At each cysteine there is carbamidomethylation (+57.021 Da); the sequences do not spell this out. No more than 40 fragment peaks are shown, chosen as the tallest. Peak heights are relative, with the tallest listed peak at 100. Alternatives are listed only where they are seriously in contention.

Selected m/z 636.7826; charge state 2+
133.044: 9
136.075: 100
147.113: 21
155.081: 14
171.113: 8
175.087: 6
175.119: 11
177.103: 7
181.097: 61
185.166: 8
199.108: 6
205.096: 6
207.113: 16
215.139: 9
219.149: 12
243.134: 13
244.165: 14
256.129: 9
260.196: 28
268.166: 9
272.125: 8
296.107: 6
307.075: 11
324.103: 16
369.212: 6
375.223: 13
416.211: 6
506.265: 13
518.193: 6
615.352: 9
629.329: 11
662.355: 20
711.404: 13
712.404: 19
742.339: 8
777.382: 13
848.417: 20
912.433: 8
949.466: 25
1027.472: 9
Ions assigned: imm Y (136.075), y2 (260.196), y9 (949.466), y1 (147.113), y8 (848.417), y6 (662.355), b2 (324.103), y4 (506.265), y7 (777.382), y3 (375.223), imm C(cam) (133.044), internal DGV (272.125), a2 (296.107)
Suggested sequence: YCTADGVMDLK
Confidence: near certain
Molecular formula: C53H85N13O19S2
Theoretical neutral mass: 1271.5526 Da
Precursor mass error: -1.5 ppm
Protein: Bis(5'-nucleosyl)-tetraphosphatase, symmetrical (apaH, Q1LJR7)
Observed mass: 1271.551 Da
Order not fixed by the main ion series: Y1-C2, G6-V7

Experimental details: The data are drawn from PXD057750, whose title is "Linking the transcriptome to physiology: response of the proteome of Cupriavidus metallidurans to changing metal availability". The biological material was derived from Cupriavidus metallidurans CH34. The sample: medium: Tris-buffered mineral salt medium with sodium gluconate. Cleaved with trypsin. The mass spectrometer used was Orbitrap Exploris 480, with HCD as the fragmentation method.